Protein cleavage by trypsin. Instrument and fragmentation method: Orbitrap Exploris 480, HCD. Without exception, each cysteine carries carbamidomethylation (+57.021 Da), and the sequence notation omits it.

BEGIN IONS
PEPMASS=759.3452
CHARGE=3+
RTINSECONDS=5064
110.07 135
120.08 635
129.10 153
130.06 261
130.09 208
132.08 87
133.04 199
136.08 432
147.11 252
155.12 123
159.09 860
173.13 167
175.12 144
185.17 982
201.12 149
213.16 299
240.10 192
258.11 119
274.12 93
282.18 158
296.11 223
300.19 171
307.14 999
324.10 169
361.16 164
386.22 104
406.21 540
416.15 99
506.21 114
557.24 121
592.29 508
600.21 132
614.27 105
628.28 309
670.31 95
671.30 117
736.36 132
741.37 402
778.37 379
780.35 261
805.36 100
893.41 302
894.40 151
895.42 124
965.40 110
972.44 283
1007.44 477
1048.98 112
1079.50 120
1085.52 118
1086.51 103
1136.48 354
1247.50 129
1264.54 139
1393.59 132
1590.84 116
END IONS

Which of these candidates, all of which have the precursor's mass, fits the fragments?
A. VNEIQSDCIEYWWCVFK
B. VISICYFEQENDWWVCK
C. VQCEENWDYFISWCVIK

Option B. Series b and y, matched ions: 1 for A, 13 for B and 1 for C.

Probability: 0.99
Explained peaks: 307.14 -> y2; 185.17 -> a2; 159.09 -> immonium W; 120.08 -> immonium F; 406.21 -> y3; 592.29 -> y4; 1007.44 -> y7; 136.08 -> immonium Y; 778.37 -> y5; 1136.48 -> y8; 893.41 -> y6; 213.16 -> b2; 147.11 -> y1; 296.11 -> int. CY-CO; 130.09 -> y1-NH3; 133.04 -> immonium C(cam); 240.10 -> int. EQ-H2O; 300.19 -> b3; 324.10 -> int. CY; 173.13 -> int. IS-CO; 282.18 -> b3-H2O; 129.10 -> y1-H2O; 201.12 -> int. IS; 1264.54 -> y9; 600.21 -> int. CYFE; 736.36 -> b6; 1393.59 -> y10; 1247.50 -> y9-NH3; 258.11 -> int. EQ; 274.12 -> int. IC